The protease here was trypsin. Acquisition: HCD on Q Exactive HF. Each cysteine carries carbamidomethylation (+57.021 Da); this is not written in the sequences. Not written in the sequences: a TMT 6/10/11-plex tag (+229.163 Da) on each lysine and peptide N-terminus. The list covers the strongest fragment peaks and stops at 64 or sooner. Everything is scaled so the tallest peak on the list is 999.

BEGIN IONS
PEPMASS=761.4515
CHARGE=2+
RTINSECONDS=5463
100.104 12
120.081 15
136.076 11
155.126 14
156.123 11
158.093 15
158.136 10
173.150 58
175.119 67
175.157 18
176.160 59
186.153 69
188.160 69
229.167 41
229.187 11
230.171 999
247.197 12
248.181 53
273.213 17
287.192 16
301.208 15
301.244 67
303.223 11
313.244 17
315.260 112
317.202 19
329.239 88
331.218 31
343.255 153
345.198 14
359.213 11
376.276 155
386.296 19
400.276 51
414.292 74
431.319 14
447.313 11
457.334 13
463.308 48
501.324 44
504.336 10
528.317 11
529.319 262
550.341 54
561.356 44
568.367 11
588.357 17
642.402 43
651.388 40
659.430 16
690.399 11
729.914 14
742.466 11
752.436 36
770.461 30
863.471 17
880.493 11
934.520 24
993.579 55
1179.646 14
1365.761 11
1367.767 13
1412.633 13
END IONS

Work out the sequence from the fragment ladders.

The 2+ precursor at m/z 761.4515 corresponds to a neutral mass of 1520.888 Da.

Beginning at water plus a proton (19.018), read the y ions from the C-terminus:
y1 376.276: +357.258 = K(+229.16)
y2 463.308: +87.032 = S
y3 550.341: +87.033 = S
y4 651.388: +101.047 = T
y5 752.436: +101.048 = T
y6 880.493: +128.057 = Q
y7 993.579: +113.086 = L/I
y? 1179.646: +186.067 = possibly W, or A + D, or E + G
From the final y ion to the whole peptide (MH+): 342.25 = L/I with the terminal +229.16

b series, N-terminal end first, starting from the mass of a proton (1.007):
b1 343.255: +342.248 = L/I with the terminal +229.16
b2 414.292: +71.037 = A
b3 529.319: +115.027 = D
b4 642.402: +113.083 = L/I
b5 770.461: +128.059 = Q

The spectrum matches IADLQTTSSK, whose calculated mass is 1520.882 Da. The ladders do not distinguish L from I.

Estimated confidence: almost certain, 99%
Peak identities: 230.171 tag ion | 529.319 b3 | 376.276 y1 | 343.255 b1 | 315.260 a1 | 414.292 b2 | 993.579 y7 | 550.341 y3 | 463.308 y2 | 501.324 a3 | 642.402 b4 | 651.388 y4 | 752.436 y5 | 770.461 b5 | 386.296 a2 | 863.471 y6-NH3 | 1179.646 y9 | 880.493 y6 | 742.466 a5